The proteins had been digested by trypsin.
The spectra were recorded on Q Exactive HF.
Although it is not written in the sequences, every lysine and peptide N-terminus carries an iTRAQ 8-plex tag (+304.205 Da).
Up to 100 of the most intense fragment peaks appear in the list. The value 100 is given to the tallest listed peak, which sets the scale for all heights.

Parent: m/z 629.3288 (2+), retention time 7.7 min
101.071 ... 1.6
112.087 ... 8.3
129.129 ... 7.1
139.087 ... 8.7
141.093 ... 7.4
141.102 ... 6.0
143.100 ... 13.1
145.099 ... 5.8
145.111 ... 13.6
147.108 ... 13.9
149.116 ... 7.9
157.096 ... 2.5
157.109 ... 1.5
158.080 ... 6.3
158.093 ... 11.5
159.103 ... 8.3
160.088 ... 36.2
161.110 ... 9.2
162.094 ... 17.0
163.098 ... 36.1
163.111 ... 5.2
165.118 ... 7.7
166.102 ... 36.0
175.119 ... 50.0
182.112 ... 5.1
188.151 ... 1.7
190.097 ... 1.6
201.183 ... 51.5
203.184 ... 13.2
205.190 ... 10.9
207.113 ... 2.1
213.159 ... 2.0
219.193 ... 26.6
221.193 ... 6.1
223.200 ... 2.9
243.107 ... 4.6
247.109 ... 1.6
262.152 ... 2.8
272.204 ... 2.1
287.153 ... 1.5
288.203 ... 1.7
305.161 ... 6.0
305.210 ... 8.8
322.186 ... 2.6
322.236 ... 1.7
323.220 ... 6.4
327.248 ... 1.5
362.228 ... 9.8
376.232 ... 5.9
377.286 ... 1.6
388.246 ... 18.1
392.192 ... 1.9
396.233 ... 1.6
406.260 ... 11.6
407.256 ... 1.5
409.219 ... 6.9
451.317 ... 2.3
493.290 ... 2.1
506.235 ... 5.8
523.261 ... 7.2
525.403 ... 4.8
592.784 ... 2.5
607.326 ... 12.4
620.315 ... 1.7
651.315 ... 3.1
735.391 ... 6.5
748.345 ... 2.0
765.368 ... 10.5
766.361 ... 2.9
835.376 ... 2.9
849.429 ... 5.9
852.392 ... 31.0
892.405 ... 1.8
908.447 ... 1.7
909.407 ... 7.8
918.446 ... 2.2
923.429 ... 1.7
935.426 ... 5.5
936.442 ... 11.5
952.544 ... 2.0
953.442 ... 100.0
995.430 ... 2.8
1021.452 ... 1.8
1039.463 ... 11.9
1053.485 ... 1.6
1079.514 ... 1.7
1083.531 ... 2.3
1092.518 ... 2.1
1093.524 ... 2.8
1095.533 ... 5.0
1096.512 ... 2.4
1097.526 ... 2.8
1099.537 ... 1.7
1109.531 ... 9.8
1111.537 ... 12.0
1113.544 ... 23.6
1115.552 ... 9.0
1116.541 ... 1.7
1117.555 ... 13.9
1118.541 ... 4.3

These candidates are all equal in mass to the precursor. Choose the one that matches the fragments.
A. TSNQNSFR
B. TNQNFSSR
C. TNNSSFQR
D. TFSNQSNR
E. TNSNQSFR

A (TSNQNSFR). Count the b and y ions that match: 13 for A, 5 for B, 4 for C, 4 for D and 9 for E.

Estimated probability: 0.99
Marked peaks: {"175.119": "y_1", "852.392": "y_7", "607.326": "b_3", "406.260": "b_1", "158.093": "y_1-NH3", "765.368": "y_6", "305.210": "tag ion", "112.087": "R-NH3 immonium", "523.261": "y_4", "409.219": "y_3", "735.391": "b_4", "305.161": "y_2-NH3", "849.429": "b_5", "506.235": "y_4-NH3", "651.315": "y_5", "835.376": "y_7-NH3", "322.186": "y_2", "1083.531": "b_7", "918.446": "b_6-H2O", "493.290": "b_2", "392.192": "y_3-NH3", "620.315": "prec-H2O²⁺", "101.071": "Q immonium", "157.109": "y_1-H2O"}